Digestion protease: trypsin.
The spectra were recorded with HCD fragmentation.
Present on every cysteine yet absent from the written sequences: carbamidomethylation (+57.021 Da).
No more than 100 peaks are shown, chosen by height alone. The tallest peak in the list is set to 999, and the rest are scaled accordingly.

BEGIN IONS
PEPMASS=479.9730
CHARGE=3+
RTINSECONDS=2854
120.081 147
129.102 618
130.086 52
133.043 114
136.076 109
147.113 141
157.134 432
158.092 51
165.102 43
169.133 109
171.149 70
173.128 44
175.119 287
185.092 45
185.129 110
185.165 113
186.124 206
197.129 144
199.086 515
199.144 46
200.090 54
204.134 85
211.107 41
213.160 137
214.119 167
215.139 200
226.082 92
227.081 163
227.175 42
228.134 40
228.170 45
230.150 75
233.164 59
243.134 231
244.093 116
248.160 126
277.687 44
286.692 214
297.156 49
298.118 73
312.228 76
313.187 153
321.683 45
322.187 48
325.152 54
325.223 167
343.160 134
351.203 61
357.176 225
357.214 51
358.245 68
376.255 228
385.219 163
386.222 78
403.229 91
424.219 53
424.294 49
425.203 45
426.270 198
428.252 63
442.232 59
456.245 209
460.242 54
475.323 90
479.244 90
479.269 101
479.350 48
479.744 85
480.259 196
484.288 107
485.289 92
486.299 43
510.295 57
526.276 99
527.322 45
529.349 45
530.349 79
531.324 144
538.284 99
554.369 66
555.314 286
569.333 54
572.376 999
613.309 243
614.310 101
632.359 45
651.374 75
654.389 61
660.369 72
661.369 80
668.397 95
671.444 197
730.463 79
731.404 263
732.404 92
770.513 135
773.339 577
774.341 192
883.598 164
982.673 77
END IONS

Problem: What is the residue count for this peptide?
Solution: 13 residues in total.

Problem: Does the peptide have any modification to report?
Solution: No modifications to list.

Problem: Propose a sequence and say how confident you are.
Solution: IENVVLVVPVKTK
P(correct): 0.99

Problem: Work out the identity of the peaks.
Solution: [(147.113, "y1"), (248.160, "y2"), (376.255, "y3"), (475.323, "y4"), (572.376, "y5"), (286.692, "y5++"), (671.444, "y6"), (770.513, "y7"), (883.598, "y8"), (982.673, "y9"), (243.134, "b2"), (357.176, "b3"), (456.245, "b4"), (555.314, "b5"), (668.397, "b6"), (129.102, "y1-H2O"), (130.086, "y1-NH3"), (230.150, "y2-H2O"), (358.245, "y3-H2O"), (554.369, "y5-H2O"), (277.687, "y5-H2O++"), (538.284, "b5-NH3"), (651.374, "b6-NH3"), (215.139, "a2"), (428.252, "a4"), (527.322, "a5"), (312.228, "internal VVL"), (313.187, "internal NVV"), (325.152, "internal ENV-H2O"), (325.223, "internal PVK"), (343.160, "internal ENV"), (424.294, "internal VPVK"), (426.270, "internal NVVL"), (442.232, "internal ENVV")]